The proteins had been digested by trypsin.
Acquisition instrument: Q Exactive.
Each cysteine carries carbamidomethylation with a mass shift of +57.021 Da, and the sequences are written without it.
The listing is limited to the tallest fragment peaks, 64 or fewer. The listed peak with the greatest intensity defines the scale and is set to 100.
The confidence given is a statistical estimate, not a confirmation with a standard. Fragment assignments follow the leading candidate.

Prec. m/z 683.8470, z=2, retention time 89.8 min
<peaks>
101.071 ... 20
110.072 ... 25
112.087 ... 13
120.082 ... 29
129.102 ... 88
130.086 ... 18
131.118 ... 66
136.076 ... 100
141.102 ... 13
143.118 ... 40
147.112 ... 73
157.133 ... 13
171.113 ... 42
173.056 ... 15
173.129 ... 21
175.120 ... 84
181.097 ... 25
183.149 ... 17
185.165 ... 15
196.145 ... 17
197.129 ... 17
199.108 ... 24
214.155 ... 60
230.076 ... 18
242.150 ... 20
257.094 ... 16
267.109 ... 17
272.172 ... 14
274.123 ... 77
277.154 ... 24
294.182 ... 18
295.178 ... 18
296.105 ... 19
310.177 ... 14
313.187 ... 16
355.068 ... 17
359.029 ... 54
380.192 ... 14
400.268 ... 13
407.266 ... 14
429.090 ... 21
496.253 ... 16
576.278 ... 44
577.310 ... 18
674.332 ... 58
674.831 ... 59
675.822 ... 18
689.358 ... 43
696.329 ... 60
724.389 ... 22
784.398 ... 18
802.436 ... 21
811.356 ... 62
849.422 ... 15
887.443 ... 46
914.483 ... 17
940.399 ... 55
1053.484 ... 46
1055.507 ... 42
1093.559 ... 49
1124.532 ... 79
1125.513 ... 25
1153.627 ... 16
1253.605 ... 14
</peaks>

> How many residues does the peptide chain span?
A total of 10 residues.

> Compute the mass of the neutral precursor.
The m/z less the proton mass (1.00728), all multiplied by 2, is 1365.679 Da.

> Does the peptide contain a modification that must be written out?
No reportable modification.

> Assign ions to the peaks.
* 147.112 = y1
* 310.177 = y2
* 576.278 = y4
* 689.358 = y5
* 802.436 = y6
* 1093.559 = y8
* 1253.605 = y9
* 274.123 = b2
* 129.102 = y1-H2O
* 130.086 = y1-NH3
* 674.831 = prec-H2O++
* 380.192 = internal LHE
* 101.071 = imm(Q)
* 110.072 = imm(H)
* 136.076 = imm(Y)

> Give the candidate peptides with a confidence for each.
LCYQILHEYK - high, 99%